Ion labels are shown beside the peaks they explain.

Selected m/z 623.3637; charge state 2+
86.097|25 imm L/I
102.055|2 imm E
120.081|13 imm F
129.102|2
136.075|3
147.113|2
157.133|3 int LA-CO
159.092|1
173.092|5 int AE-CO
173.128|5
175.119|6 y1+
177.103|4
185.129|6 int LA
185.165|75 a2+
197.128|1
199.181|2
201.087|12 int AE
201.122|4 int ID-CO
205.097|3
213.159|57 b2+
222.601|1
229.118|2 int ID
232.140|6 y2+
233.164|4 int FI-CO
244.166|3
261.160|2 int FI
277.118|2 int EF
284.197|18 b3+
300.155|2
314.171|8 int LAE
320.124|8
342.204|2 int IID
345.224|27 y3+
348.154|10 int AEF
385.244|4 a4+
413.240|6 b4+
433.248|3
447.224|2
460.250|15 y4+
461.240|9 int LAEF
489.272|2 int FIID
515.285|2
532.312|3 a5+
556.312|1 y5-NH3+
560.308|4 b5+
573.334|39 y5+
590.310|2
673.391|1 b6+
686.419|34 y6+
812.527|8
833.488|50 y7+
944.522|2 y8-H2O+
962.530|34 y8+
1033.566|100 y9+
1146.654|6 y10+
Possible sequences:
#1 VLAEFIIDLGR - 99%
PTMs: none
Chemical formula: C58H96N14O16
Calculated monoisotopic mass: 1244.7129 Da
Explained intensity: 92%
Backbone bonds with an ion: 10 of 10
Observed mass: 1244.713 Da
Residues the ladder does not order: none

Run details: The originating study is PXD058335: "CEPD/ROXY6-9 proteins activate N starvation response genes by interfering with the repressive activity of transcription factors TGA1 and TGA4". Source species: Arabidopsis thaliana. Sample conditions: strain: Col-0; material: root; treatment: biotin 150 µM, 1 h; extract: streptavidin pull-down of biotinylated proteins. For digestion, trypsin was used. For these measurements the instrument was Q Exactive HF. Charge deconvolution was applied to those fragments whose charge was readable.